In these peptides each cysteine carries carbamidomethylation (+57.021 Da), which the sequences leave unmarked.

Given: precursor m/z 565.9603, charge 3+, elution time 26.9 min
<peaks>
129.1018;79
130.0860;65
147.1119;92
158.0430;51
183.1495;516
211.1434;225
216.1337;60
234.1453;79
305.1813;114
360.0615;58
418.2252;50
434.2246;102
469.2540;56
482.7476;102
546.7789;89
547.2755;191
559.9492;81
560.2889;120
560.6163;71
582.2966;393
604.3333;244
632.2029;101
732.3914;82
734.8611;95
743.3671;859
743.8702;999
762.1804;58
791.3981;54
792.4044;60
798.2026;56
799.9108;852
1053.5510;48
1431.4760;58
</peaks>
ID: PLNRPQEEQAVEASK
How sure: very strong, 99%
Next best: none close
Mods: none; Molecular formula: C71H118N22O26; Theoretical neutral mass: 1694.8588 Da; Precursor mass error: +0.2 ppm; Matched intensity: 87%; Cleavages seen: 10 of 14; Precursor neutral mass: 1694.859 Da; Order not shown by the fragments: N3-E7
What each peak is: 743.8702 y13++ 13C; 743.3671 y13++; 799.9108 y14++; 183.1495 a2; 582.2966 b10++; 604.3333 y6; 211.1434 b2; 560.2889 prec-NH3+++; 305.1813 y3; 482.7476 b8++; 434.2246 y4; 734.8611 y13-NH3++; 147.1119 y1; 546.7789 b9++; 732.3914 y7; 559.9492 prec-H2O+++; 129.1018 y1-H2O; 234.1453 y2; 130.0860 y1-NH3; 216.1337 y2-H2O; 791.3981 y14-NH3++; 418.2252 b7++

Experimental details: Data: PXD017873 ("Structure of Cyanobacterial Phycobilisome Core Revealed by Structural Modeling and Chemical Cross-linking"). The biological source of the sample is Synechocystis sp. PCC 6803 substr. GT-S. Conditions of this sample: treatment: BS3 chemical cross-linking. Digestion enzyme: trypsin. Note that the instrument was Q Exactive HF.